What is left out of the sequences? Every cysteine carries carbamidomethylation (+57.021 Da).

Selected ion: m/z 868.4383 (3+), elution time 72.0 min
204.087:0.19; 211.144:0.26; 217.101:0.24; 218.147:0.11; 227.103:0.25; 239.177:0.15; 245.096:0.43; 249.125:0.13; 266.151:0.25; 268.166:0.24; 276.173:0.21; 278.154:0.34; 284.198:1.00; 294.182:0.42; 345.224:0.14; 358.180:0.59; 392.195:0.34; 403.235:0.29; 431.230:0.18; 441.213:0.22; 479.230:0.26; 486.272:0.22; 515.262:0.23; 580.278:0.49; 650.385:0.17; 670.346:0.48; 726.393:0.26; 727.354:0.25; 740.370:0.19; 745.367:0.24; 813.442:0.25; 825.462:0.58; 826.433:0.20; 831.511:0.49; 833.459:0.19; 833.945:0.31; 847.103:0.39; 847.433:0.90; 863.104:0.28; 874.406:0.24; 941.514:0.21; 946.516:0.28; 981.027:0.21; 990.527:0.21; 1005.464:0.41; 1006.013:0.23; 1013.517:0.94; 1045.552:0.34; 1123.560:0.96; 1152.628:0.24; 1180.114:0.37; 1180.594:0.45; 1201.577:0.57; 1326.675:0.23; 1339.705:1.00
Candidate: M[Oxidation]PLGYPFDRPIVPVMFFTSNMK (99%)
Molecular formula: C122H183N27O30S3 | Intensity explained: 47%
Fragment annotation: 217.101: a2+, 245.096: b2+, 268.166: int(PLG), 278.154: y2+, 294.182: b3-CH4SO+, 358.180: b3+, 392.195: y3+, 431.230: int(PLGY), 479.230: y4+, 580.278: y5+, 726.393: int(PFDRPI), 727.354: y6+, 833.945: y14++, 847.103: prec-CH4SO+++, 847.433: prec-CH4SO+++ isotope, 874.406: y7+, 1005.464: y8+, 1013.517: y17++, 1123.560: y19++, 1180.114: y20++, 1201.577: y10+

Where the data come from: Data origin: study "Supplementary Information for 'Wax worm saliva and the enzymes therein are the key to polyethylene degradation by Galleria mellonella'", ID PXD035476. Species sampled: Galleria mellonella. Conditions of this sample: material: saliva; time: larva; medium: beeswax. Protease: trypsin. The instrument in this experiment was Q Exactive HF.